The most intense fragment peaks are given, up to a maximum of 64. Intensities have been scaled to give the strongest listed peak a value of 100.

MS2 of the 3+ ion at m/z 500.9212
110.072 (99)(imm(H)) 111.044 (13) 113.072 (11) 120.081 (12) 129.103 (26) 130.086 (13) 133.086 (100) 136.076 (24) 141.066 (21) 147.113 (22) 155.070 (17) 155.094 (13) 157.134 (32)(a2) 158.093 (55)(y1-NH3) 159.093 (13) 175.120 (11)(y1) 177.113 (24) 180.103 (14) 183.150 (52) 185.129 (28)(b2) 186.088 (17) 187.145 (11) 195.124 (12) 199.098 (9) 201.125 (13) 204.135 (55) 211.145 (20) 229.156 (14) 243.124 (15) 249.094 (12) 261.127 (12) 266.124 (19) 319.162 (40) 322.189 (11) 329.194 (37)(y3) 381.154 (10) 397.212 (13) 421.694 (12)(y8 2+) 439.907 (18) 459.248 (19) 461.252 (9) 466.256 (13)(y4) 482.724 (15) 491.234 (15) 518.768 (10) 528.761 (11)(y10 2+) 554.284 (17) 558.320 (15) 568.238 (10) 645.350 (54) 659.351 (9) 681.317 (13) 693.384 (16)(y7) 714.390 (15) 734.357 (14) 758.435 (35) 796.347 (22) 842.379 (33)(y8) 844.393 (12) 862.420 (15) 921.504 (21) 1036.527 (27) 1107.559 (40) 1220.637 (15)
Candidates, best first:
1. LALM[+15.9949]TLC[+45.9877]GGIHPGR (very strong, 99%)
Elemental formula: C63H109N19O17S3; Calculated mass: 1499.7411 Da; Precursor error: +0.4 ppm; Share of listed intensity explained: 24%; Protein's organism: Saccharomyces cerevisiae; Measured neutral mass: 1499.742 Da

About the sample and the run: The analysed material came from Saccharomyces cerevisiae. Experimental condition: material: mitochondria; method: Orbitrap Exploris 480, DDA positive mode. The proteins underwent trypsin digestion.